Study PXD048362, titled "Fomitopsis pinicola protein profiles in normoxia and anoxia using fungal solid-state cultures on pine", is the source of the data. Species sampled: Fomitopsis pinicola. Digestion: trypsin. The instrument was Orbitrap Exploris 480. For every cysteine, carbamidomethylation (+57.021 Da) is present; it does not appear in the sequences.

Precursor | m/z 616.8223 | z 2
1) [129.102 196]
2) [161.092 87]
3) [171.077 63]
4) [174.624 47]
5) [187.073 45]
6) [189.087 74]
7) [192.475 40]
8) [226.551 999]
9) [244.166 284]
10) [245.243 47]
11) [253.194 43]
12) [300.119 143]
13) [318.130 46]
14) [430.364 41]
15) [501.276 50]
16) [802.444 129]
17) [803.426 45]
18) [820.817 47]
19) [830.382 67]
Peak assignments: y2 +PK 244.166, y5 +AAD 501.276, y8 +STI 802.444, b2 +TS 189.087, b3 +E 318.130, b8 803.426, y1-H2O 129.102, b2-H2O 171.077, b3-H2O 300.119, a2 161.092
Best match: TSELSTIAADPK
Estimated confidence: secure, 99%
Modified residues: none
Elemental formula: C52H89N13O21
Monoisotopic mass: 1231.6296 Da
Precursor error: +0.4 ppm
Explained intensity: 45%
Cleavages seen: 6 of 11
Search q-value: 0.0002
Protein match: dynamin GTPase (FOMPIDRAFT_1023297, S8FT84)
Residues: 589-600
Order not shown by the fragments: T1-S2, S5-I7, A9-D10, P11-K12